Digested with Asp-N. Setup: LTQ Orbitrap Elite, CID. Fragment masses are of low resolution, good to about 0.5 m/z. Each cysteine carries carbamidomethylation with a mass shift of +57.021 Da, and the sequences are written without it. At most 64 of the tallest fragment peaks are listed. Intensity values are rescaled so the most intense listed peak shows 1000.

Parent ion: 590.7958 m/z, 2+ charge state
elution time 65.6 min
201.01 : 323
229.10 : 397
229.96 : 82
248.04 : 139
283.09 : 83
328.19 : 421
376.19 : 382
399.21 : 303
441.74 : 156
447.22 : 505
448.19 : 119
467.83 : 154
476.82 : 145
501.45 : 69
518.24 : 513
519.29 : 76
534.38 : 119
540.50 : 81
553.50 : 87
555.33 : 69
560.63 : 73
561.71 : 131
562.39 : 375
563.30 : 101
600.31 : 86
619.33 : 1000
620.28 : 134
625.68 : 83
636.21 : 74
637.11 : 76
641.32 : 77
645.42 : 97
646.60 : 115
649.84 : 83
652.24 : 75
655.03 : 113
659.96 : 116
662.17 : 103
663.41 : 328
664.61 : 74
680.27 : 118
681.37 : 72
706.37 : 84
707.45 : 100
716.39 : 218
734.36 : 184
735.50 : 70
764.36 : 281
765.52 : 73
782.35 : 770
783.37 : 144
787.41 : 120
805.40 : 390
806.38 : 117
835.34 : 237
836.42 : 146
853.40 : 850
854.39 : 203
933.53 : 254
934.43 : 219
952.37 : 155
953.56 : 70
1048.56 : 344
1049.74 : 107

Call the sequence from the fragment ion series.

The precursor ion at m/z 590.7958 carries charge 2+, so its neutral mass is 1179.577 Da.

The y series goes from the C-terminus, and its starting value is water plus a proton (19.018):
y2 248.04: +229.02 = a mass that would fit D + N, or K/Q + T
y3 376.19: +128.15 = K/Q
y4 447.22: +71.03 = A
y5 518.24: +71.02 = A
y6 619.33: +101.09 = T
y7 782.35: +163.02 = Y
y8 853.40: +71.05 = A
y9 952.37: +98.97 = V
From the end of the y ladder to the whole peptide (MH+): 228.21 = a mass that would fit D + L/I, or E + V, or M + P, or N + N

b series from the N-terminal end, starting value H+ (1.007):
b2 229.10: +228.09 = a mass that would fit D + L/I, or E + V, or M + P, or N + N
b3 328.19: +99.09 = V
b4 399.21: +71.02 = A
b5 562.39: +163.18 = Y
b6 663.41: +101.02 = T
b7 734.36: +70.95 = A
b8 805.40: +71.04 = A
b9 933.53: +128.13 = K/Q
b10 1048.56: +115.03 = D
Remainder from the last b ion to MH+ minus water: 114.01 = N

So far the sequence reads [gap 228.09]VAYTAA(K/Q)DN, with masses in place of the unread parts.

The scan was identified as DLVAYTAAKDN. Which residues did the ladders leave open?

228.09 = DL (calculated 228.111)
Its calculated mass is 1179.577 Da, and the precursor gives 1179.577.

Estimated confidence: secure
Peak assignments: 201.01 a2, 229.10 b2, 248.04 y2, 328.19 b3, 376.19 y3, 399.21 b4, 447.22 y4, 448.19 y4 isotope, 476.82 y9^2+, 518.24 y5, 519.29 y5 isotope, 562.39 b5, 563.30 b5 isotope, 619.33 y6, 620.28 y6 isotope, 645.42 b6-18, 663.41 b6, 664.61 b6 isotope, 706.37 a7, 716.39 b7-18, 734.36 b7, 735.50 b7 isotope, 764.36 y7-18, 765.52 y7-18 isotope, 782.35 y7, 783.37 y7 isotope, 787.41 b8-18, 805.40 b8, 806.38 b8 isotope, 853.40 y8, 854.39 y8 isotope, 933.53 b9, 952.37 y9, 953.56 y9 isotope, 1048.56 b10, 1049.74 b10 isotope